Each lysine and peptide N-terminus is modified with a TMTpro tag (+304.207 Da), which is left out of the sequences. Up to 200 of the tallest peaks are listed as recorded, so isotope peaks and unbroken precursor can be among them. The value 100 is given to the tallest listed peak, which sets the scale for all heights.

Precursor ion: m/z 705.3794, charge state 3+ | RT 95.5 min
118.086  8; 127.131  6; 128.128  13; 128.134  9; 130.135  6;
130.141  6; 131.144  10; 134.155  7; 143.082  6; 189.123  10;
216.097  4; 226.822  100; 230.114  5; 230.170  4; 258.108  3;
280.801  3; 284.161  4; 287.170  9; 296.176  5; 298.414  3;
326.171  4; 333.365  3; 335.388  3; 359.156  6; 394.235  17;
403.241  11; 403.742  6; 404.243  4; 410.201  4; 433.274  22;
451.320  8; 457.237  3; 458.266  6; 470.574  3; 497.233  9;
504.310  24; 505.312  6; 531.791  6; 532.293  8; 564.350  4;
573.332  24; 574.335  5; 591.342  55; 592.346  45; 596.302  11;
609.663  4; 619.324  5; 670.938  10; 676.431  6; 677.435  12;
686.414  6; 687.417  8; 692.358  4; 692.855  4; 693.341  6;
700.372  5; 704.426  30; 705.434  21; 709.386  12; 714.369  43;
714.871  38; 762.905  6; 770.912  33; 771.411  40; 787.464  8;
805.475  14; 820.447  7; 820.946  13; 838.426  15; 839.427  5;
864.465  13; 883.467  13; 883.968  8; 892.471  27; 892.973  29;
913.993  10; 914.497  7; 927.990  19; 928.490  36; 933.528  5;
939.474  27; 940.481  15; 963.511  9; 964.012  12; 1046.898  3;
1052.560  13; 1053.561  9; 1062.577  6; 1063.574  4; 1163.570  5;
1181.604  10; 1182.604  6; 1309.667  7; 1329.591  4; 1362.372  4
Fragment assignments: -
Best hit: no confident match

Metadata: Digest: trypsin. Recorded on Orbitrap Fusion Lumos.